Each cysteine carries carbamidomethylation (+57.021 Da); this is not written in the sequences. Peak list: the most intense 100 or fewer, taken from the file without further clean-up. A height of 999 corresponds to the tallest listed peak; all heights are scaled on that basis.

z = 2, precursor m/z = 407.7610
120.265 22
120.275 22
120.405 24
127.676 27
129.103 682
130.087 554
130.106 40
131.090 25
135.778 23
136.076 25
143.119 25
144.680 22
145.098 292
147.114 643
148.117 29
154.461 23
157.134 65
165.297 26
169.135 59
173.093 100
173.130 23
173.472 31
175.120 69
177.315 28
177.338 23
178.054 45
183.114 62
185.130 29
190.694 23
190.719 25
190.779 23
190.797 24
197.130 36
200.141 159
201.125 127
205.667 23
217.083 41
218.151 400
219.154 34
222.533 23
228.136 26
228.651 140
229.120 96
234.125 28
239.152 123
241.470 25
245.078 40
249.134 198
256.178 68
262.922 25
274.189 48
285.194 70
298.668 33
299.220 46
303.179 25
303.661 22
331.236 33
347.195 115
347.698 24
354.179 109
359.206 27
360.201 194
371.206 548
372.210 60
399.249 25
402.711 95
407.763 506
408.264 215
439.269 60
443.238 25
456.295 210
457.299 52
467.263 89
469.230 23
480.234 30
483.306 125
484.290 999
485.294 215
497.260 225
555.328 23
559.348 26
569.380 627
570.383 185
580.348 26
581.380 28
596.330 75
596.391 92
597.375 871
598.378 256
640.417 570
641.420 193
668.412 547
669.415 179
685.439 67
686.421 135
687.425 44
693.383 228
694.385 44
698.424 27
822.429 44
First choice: VRDIIAK
Conf.: near certain
Mods: none; Monoisotopic mass: 813.5072 Da; Precursor mass error: +0.3 ppm; Measured neutral mass: 813.507 Da; Residues the ladder does not order: V1-R2
Marked peaks: 129.10 = y1-H2O | 130.09 = y1-NH3 | 130.11 = y1-H2O isotope | 131.09 = y1-NH3 isotope | 147.11 = y1 | 148.12 = y1 isotope | 157.13 = internal-IA-CO | 185.13 = internal-IA | 200.14 = y2-H2O | 201.13 = y2-NH3 | 218.15 = y2 | 219.15 = y2 isotope | 229.12 = internal-DI | 239.15 = b2-NH3 | 256.18 = b2 | 331.24 = y3 | 354.18 = b3-NH3 | 371.21 = b3 | 372.21 = b3 isotope | 399.25 = prec-NH3 2+ | 407.76 = prec 2+ | 408.26 = prec 2+ isotope | 456.30 = a4 | 457.30 = a4 isotope | 467.26 = b4-NH3 | 484.29 = b4 | 485.29 = b4 isotope | 559.35 = y5 | 569.38 = a5 | 570.38 = a5 isotope | 580.35 = b5-NH3 | 597.38 = b5 | 598.38 = b5 isotope | 640.42 = a6 | 641.42 = a6 isotope | 668.41 = b6 | 669.42 = b6 isotope | 698.42 = y6-NH3

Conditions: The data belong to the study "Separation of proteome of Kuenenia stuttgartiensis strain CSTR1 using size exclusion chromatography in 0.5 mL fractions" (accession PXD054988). Sample species: Candidatus Kuenenia stuttgartensis. Recorded for this sample: run type: fraction series; strain: CSTR1; material: cell extract; extract: size exclusion fraction F3 (0.5 mL); fraction: F3. Peptides were generated by digestion with trypsin. Peptides were fragmented with HCD and the spectra were recorded on Orbitrap Fusion.